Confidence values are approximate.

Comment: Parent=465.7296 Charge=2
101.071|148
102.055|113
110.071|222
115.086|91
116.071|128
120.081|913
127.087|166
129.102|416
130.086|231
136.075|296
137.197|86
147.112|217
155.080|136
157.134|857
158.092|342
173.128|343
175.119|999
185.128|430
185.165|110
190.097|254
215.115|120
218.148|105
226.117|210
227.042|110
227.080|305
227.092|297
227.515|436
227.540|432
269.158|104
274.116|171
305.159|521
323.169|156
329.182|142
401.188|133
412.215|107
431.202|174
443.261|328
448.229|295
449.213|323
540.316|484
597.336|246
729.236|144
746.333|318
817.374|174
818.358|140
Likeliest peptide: IAC[Methylthio]GPPQAK (high)
Chemical formula: C39H67N11O11S2; Backbone bonds with an ion: 7 of 8; Protein match: Protein PRRC2C (PRRC2C, Q9Y520); Organism: Homo sapiens; Neutral mass: 929.445 Da; Residues the ladder does not order: P6-Q7
Annotation: 101.071 (immonium Q), 129.102 (y1-H2O), 130.086 (y1-NH3), 147.112 (y1), 157.134 (a2), 185.128 (b2), 218.148 (y2), 323.169 (int(PPQ)), 329.182 (y3-NH3), 443.261 (y4), 540.316 (y5), 597.336 (y6), 746.333 (y7), 817.374 (y8)

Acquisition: Species: Homo sapiens. Sample conditions: strain: HEK293T; material: whole-cell lysate; extract: none (whole-cell digest); pool: Control-PEROXO and HA-PEROXO cells combined, high pH fractionated. Proteins were proteolysed with trypsin. The instrument was Q Exactive HF-X.